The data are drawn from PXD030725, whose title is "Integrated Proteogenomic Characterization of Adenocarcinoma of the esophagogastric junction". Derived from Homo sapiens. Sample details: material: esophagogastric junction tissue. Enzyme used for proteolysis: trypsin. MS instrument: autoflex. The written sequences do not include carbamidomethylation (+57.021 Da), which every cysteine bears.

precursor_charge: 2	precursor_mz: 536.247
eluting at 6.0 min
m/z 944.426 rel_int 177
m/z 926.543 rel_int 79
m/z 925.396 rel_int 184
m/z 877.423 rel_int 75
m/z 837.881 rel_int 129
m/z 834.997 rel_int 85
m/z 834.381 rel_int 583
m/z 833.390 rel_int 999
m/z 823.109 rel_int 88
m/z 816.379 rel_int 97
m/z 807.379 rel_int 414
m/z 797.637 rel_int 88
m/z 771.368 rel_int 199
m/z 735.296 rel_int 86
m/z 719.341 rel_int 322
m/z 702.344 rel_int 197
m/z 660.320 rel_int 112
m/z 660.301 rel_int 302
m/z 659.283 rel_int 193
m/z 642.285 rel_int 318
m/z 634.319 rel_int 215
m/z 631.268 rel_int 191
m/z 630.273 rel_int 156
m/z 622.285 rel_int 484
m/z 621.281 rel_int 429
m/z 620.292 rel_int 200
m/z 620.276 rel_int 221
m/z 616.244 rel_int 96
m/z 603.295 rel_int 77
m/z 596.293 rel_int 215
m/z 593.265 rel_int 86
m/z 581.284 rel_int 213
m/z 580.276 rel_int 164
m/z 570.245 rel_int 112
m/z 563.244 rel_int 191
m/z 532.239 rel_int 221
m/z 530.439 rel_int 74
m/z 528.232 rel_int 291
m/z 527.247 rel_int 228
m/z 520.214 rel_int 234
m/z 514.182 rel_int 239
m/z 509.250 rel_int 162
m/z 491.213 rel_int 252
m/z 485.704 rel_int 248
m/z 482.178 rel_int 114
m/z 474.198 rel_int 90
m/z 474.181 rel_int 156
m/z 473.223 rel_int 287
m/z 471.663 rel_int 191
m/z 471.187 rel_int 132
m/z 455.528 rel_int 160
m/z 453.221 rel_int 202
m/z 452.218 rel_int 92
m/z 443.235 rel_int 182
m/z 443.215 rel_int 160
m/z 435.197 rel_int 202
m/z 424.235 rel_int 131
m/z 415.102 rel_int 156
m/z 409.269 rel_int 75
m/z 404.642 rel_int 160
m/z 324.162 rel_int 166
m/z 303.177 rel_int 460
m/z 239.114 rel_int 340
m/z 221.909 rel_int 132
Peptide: THNVGAGGCAK [99%]
Explained intensity: 24%
Backbone bonds with an ion: 7 of 10
Termini: one end was not made by the enzyme
Order not shown by the fragments: T1-H2, G8-A10
Interpreted peaks: 833.390 y_9; 239.114 b_2; 719.341 y_8; 527.247 precursor-H2O²⁺; 620.276 y_7; 435.197 y_4; 563.244 b_6-NH3; 925.396 b_10; 580.276 b_6; 509.250 b_5; 816.379 y_9-NH3; 452.218 b_4